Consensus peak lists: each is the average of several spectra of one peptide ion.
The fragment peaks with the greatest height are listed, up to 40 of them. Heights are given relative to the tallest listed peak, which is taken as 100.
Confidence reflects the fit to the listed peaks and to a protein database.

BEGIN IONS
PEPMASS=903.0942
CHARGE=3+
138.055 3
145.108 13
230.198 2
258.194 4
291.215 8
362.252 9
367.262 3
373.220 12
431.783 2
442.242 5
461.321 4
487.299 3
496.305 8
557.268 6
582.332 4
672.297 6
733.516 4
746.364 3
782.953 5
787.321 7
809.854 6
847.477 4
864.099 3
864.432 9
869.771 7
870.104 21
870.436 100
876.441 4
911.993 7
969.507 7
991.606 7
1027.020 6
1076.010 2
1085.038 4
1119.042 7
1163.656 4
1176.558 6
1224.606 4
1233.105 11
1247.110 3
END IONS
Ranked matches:
1) (itraq4)-IDS(ph)DDDEEK(itraq4)EGDEEK(itraq4)VAK(itraq4): 0.99
Mods: an iTRAQ 4-plex tag on the N-terminus, phosphorylation on S3, an iTRAQ 4-plex tag on K9, an iTRAQ 4-plex tag on K15 and an iTRAQ 4-plex tag on K18
Molecular formula: C98[13C]12H180N25[15N]4O47P
Monoisotopic mass: 2706.2608 Da
Intensity explained: 78%
Cleavages seen: 14 of 17
Protein's organism: Mus musculus
Peak annotations: [(145.108, "tag ion"), (230.198, "a1"), (258.194, "b1"), (291.215, "y1"), (362.252, "y2"), (367.262, "y4++"), (373.220, "b2"), (431.783, "y5++"), (442.242, "b3-H3PO4"), (461.321, "y3"), (487.299, "y6-H2O++"), (496.305, "y6++"), (557.268, "b4-H3PO4"), (582.332, "y8++"), (672.297, "b5-H3PO4"), (733.516, "y4"), (782.953, "y10++"), (787.321, "b6-H3PO4"), (809.854, "b12-H3PO4++"), (847.477, "y11++"), (870.436, "p-H3PO4+++"), (911.993, "y12++"), (969.507, "y13++"), (991.606, "y6"), (1027.020, "y14++"), (1076.010, "y15-NH3++"), (1119.042, "y16-H3PO4++"), (1163.656, "y8"), (1176.558, "y17-H3PO4++")]

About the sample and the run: This sample is of Mus musculus origin. Fragmentation was done with HCD.